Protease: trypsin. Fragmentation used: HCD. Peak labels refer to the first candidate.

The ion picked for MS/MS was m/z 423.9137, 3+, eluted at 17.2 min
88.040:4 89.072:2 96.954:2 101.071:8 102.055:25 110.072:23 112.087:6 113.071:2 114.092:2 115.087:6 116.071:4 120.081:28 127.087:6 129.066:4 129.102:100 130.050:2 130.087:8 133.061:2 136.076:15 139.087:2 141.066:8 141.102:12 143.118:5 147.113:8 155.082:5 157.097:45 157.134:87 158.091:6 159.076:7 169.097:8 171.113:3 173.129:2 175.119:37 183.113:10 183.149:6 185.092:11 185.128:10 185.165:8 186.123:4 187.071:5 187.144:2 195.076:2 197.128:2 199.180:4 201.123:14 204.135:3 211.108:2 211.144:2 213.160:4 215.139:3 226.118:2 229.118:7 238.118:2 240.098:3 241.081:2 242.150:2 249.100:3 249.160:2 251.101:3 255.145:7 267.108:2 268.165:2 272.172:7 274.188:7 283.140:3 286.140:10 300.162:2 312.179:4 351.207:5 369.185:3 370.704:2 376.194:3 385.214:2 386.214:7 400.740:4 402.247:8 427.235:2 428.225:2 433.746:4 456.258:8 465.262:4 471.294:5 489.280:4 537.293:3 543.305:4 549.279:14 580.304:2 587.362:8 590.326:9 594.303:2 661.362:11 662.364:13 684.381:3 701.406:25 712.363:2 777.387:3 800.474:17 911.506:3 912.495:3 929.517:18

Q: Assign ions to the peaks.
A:
  101.071 imm Q
  102.055 imm E
  112.087 imm R-NH3
  157.134 a2
  158.091 y1-NH3
  175.119 y1
  185.128 b2
  242.150 b3
  274.188 y2
  286.140 int(GVE)
  351.207 y5++
  400.740 y6++
  402.247 y3
  428.225 int(NK[Carbamidomethyl]Q)
  456.258 y7-H2O++
  465.262 y7++
  543.305 y9++
  587.362 y4
  684.381 y5-NH3
  701.406 y5
  800.474 y6
  911.506 y7-H2O
  912.495 y7-NH3
  929.517 y7

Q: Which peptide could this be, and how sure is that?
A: AIGVEVNK[Carbamidomethyl]QVR (confidence 90%)

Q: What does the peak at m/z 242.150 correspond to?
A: mz=242.150; ion=b3; description=the first 3 residues (AIG), charge 1+

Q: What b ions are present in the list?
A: b2 and b3.

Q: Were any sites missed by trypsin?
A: None present.

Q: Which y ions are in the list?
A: y1, y2, y3, y4, y5, y6, y7 and y9.